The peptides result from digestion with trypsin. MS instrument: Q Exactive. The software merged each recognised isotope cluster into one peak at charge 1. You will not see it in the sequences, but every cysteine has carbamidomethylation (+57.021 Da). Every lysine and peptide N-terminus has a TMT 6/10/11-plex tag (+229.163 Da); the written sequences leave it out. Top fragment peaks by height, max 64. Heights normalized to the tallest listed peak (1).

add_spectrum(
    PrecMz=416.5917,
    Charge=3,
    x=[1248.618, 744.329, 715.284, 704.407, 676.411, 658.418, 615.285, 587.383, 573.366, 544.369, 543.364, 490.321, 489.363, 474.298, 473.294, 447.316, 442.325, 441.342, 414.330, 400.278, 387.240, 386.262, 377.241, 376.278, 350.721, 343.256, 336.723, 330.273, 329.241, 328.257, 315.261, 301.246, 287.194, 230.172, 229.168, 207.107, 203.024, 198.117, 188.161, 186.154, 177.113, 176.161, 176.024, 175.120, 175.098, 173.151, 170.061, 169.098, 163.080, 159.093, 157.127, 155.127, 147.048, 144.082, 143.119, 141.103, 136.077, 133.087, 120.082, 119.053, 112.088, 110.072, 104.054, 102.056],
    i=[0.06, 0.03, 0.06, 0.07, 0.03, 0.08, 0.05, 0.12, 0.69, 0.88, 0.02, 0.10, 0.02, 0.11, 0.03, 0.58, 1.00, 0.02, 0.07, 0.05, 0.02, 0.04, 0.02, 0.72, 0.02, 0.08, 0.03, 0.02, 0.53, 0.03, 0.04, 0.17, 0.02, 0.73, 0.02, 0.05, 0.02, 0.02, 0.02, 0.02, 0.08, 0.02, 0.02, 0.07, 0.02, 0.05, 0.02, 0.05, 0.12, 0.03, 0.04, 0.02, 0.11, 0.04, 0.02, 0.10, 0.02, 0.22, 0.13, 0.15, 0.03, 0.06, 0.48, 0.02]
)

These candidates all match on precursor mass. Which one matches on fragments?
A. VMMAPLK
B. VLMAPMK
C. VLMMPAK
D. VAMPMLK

C
b and y ions that find a matching peak: 3 for A, 4 for B, 7 for C and 4 for D.

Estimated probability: 99%
Peak assignments:
104.054,immonium M
141.103,int PA-CO
169.098,int PA
230.172,whole tag
301.246,a1
329.241,b1
376.278,y1
414.330,a2
442.325,b2
447.316,y2
544.369,y3
573.366,b3
676.411,a4
704.407,b4